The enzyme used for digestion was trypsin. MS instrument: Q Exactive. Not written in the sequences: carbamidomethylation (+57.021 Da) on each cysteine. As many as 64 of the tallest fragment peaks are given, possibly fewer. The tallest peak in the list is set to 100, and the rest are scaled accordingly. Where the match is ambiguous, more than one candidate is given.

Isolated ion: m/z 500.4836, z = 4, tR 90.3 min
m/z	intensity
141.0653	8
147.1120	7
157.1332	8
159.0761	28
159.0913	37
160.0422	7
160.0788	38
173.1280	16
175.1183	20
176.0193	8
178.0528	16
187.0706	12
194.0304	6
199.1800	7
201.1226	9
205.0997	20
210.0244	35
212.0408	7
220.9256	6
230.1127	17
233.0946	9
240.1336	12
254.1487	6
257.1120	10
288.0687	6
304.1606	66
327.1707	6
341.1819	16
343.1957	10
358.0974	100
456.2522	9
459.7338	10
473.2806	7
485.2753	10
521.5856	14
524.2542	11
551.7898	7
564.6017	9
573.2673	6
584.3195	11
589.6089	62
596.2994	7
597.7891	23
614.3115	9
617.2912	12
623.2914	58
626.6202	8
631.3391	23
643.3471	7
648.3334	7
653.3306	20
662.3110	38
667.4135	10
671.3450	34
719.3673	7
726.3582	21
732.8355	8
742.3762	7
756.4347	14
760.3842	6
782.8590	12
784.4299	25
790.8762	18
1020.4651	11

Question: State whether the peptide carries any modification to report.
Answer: The answer is no.

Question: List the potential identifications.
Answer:
* MTGEEKEFETIERDER, probability 99%

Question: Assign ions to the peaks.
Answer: 304.1606 y_2; 589.6089 y_14+++; 623.2914 y_15+++; 662.3110 y_10++; 597.7891 y_9++; 726.3582 y_11++; 175.1183 y_1; 205.0997 a_2; 524.2542 y_8++; 459.7338 y_7++; 233.0946 b_2

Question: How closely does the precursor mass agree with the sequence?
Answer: The expected m/z is 500.4823, making the error +2.6 ppm.

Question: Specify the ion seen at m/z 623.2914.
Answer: The ion observed at m/z 623.2914 is y_15+++. It represents the last 15 residues (TGEEKEFETIERDER), charge 3+.

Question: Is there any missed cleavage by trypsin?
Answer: 2, after K6 and R13.